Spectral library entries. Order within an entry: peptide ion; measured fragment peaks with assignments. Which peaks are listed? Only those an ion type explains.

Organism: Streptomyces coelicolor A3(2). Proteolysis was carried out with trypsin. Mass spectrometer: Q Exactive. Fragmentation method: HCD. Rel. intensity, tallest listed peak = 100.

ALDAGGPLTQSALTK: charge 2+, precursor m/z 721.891
101.070 Th / 10.9 [Q immonium]
129.101 Th / 93.4 [y1-H2O]
147.111 Th / 15.3 [y1]
157.132 Th / 100.0 [a2]
185.127 Th / 52.3 [b2]
248.160 Th / 13.1 [y2]
300.154 Th / 62.3 [b3]
361.241 Th / 18.9 [y3]
748.416 Th / 19.8 [y7]
958.544 Th / 23.8 [y9]
1072.590 Th / 28.6 [y11]
Probability: 0.99

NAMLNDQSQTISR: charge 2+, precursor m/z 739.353
101.071 Th / 23.1 [Q immonium]
104.053 Th / 100.0 [M immonium]
158.091 Th / 99.3 [a2]
169.060 Th / 18.7 [b2-NH3]
175.117 Th / 79.0 [y1]
186.086 Th / 67.9 [b2]
262.149 Th / 23.6 [y2]
300.097 Th / 21.0 [b3-NH3]
317.125 Th / 78.5 [b3]
476.281 Th / 29.0 [y4]
691.363 Th / 50.6 [y6]
819.426 Th / 73.9 [y7]
934.457 Th / 48.2 [y8]
1048.491 Th / 81.6 [y9]
1161.567 Th / 67.4 [y10]
Probability: 0.99